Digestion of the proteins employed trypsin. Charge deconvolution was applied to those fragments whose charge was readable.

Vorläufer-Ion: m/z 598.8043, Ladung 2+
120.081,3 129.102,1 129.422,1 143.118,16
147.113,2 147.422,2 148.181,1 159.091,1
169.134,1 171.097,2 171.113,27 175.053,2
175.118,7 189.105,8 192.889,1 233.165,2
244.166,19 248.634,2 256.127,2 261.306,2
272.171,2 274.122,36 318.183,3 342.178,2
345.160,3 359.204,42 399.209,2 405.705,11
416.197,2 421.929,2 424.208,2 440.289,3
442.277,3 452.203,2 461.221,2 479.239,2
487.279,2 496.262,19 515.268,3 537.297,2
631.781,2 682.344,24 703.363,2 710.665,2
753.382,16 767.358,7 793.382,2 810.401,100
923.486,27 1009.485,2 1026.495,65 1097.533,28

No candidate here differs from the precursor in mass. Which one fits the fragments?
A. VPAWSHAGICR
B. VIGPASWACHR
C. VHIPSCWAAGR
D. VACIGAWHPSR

D - VACIGAWHPSR. Tally of matched b and y ions: 2 for A, 2 for B, 2 for C and 13 for D.

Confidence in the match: firm
Labelled peaks: 143.118 = a2, 159.091 = immonium W, 171.113 = b2, 175.053 = int AC, 175.118 = y1, 274.122 = b3, 342.178 = y3-NH3, 345.160 = int ACIG, 359.204 = y3, 405.705 = y7²⁺, 452.203 = int GAWH, 479.239 = y4-NH3, 496.262 = y4, 515.268 = b6, 682.344 = y5, 753.382 = y6, 793.382 = y7-NH3, 810.401 = y7, 923.486 = y8, 1026.495 = y9, 1097.533 = y10